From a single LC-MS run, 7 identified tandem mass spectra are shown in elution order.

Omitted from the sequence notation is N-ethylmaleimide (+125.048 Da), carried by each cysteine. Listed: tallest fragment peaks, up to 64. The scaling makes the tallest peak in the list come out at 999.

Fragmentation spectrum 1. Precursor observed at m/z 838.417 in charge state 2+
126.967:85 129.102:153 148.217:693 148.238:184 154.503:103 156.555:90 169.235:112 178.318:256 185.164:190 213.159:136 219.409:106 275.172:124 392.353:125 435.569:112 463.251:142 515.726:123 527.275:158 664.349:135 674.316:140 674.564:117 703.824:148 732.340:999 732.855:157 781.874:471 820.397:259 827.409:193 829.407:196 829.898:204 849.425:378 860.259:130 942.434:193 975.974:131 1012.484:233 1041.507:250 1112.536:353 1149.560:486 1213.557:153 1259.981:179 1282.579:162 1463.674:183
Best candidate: IVGQEHYDVATSTQK
Match confidence: 99%
Marked peaks:
y2 275.172
y4 463.251
y8 849.425
y9 1012.484
y10 1149.560
y12(2+) 703.824
y13 1463.674
y13(2+) 732.340
y14(2+) 781.874
b2 213.159
b5 527.275
b6 664.349
b7 827.409
b8 942.434
b9 1041.507
b10 1112.536
y1-H2O 129.102
a2 185.164
parent-H2O(2+) 829.407
parent-NH3(2+) 829.898

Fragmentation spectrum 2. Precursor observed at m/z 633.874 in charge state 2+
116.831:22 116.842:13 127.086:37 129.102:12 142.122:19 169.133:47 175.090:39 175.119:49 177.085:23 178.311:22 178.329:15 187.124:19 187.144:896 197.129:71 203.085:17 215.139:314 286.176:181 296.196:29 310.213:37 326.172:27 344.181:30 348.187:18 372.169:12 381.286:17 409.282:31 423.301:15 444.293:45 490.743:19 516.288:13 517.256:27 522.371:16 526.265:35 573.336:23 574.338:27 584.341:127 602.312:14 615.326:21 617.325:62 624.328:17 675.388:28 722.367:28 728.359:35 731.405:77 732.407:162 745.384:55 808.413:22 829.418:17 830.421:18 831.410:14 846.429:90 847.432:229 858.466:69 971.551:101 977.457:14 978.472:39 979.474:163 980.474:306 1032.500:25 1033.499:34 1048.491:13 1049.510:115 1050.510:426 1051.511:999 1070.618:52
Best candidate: VPVLIQGPTSAGK
Match confidence: 90%
Marked peaks:
y7 617.325
y8 745.384
y9 858.466
y10 971.551
y11 1070.618
y12(2+) 584.341
b2 197.129
b3 296.196
b4 409.282
y1-H2O 129.102
y8-NH3 728.359
a2 169.133
a4 381.286

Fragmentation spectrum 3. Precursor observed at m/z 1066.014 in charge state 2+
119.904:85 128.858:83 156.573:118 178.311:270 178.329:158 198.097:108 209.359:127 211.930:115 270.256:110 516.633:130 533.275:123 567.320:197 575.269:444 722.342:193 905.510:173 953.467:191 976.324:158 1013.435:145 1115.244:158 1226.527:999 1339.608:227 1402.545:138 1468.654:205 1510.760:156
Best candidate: GPAPLNLEIPEYDFPEDSK
Match confidence: 90%
Marked peaks:
y5 575.269
y6 722.342
y10 1226.527
y11 1339.608
y12 1468.654
y16(2+) 953.467
b9 905.510
b6-NH3 533.275
int(PLNLE) 567.320

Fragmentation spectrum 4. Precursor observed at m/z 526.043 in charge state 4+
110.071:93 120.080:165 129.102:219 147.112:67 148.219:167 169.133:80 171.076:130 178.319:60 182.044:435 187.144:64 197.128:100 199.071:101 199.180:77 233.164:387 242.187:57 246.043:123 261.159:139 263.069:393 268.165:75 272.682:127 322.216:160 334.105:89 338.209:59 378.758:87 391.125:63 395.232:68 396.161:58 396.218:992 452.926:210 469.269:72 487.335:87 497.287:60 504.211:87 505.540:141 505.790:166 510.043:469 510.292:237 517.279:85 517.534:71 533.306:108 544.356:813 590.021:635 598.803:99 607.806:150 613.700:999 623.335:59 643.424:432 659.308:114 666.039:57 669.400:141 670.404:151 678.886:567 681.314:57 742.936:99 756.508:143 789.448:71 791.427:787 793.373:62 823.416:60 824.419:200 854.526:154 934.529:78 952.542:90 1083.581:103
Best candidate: DM(+15.99)AGLLKPEAATMLVGALRK
Match confidence: 99%
Marked peaks:
y1 147.112
y4 487.335
y5 544.356
y5(2+) 272.682
y6 643.424
y6(2+) 322.216
y7 756.508
y7(2+) 378.758
y13(2+) 678.886
y13(3+) 452.926
y14(2+) 742.936
y17(3+) 590.021
y18(3+) 613.700
y19(4+) 497.287
b2 263.069
b3 334.105
b4 391.125
b5 504.211
b12(2+) 607.806
y1-H2O 129.102
b2-CH4SO 199.071
b12-H2O(2+) 598.803
parent-CH4SO(4+) 510.043
int(LK) 242.187
parent-CH4SO(4+) 13C 510.292

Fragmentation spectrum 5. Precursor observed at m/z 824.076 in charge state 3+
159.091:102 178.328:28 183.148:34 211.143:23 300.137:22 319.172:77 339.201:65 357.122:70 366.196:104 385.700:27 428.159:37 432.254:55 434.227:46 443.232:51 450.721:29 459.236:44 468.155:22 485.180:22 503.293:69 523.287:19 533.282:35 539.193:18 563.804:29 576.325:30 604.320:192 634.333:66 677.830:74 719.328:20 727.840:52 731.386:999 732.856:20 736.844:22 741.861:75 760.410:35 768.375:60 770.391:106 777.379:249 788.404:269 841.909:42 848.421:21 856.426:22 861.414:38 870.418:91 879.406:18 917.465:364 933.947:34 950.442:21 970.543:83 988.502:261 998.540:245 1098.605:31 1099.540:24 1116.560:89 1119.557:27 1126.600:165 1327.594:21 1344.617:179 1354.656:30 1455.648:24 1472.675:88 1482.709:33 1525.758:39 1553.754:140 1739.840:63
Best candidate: RAGFTAPSPIQCQAWPMALSGR
Match confidence: 99%
Marked peaks:
y3 319.172
y4 432.254
y5 503.293
y6 634.333
y7 731.386
y7(2+) 366.196
y8 917.465
y8(2+) 459.236
y9 988.502
y10 1116.560
y11 1344.617
y12 1472.675
y12(2+) 736.844
y14(2+) 841.909
y16(2+) 933.947
b5 533.282
b6 604.320
b8 788.404
b9(2+) 443.232
b10 998.540
b11 1126.600
b11(2+) 563.804
b12 1354.656
b12(2+) 677.830
b13 1482.709
b13(2+) 741.861
b14 1553.754
b14(2+) 777.379
b15 1739.840
b15(2+) 870.418
y8-NH3(2+) 450.721
y10-NH3 1099.540
y11-NH3 1327.594
y12-NH3 1455.648
y12-H2O(2+) 727.840
b8-H2O 770.391
b8-H2O(2+) 385.700
b9-H2O(2+) 434.227
b13-H2O(2+) 732.856
b14-H2O(2+) 768.375
b15-H2O(2+) 861.414
a6 576.325
a8 760.410
a10 970.543
a11 1098.605
a14 1525.758
int(PI-CO) 183.148
int(PI) 211.143
int(PMA) 300.137
int(PIQ) 339.201
int(QC) 357.122
int(CQA) 428.159
int(QCQ) 485.180
int(PSPIQ) 523.287
immonium W 159.091

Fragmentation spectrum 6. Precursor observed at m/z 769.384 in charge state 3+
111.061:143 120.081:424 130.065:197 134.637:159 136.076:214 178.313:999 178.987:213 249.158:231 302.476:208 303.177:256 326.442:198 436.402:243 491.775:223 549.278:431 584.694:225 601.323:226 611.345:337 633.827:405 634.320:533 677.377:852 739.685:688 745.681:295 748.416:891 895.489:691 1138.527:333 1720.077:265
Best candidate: LPSEAIVDTNGAGDAFAGGFLGAR
Match confidence: 90%
Marked peaks:
y3 303.177
y7 677.377
y8 748.416
y9 895.489
y14(2+) 633.827
b6 611.345
immonium F 120.081

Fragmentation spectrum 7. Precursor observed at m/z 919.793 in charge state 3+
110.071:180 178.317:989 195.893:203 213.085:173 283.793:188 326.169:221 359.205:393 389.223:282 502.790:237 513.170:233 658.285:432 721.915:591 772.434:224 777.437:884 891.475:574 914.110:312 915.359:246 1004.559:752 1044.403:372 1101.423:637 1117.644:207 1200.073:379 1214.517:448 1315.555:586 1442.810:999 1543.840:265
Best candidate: HEDMPFSAEGITPDLIINPHAIPSR
Match confidence: 90%
Marked peaks:
y3 359.205
y7 777.437
y7(2+) 389.223
y8 891.475
y9 1004.559
y9(2+) 502.790
y10 1117.644
y13 1442.810
y13(2+) 721.915
y14 1543.840
y14(2+) 772.434
b4 513.170
b8 915.359
b9 1044.403
b10 1101.423
b11 1214.517
b12 1315.555
b12(2+) 658.285
b22(2+) 1200.073
parent-NH3(3+) 914.110
int(PD) 213.085
int(PDL) 326.169
immonium H 110.071

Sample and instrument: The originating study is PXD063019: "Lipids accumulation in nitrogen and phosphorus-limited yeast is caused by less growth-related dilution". Species listed for the study: Yarrowia lipolytica and Rhodotorula toruloides. Recorded for this sample: strain: IFO0880; material: cells; method: label-free data-dependent acquisition, Orbitrap Fusion Lumos. Enzyme: trypsin. MS2 fragmentation method: HCD.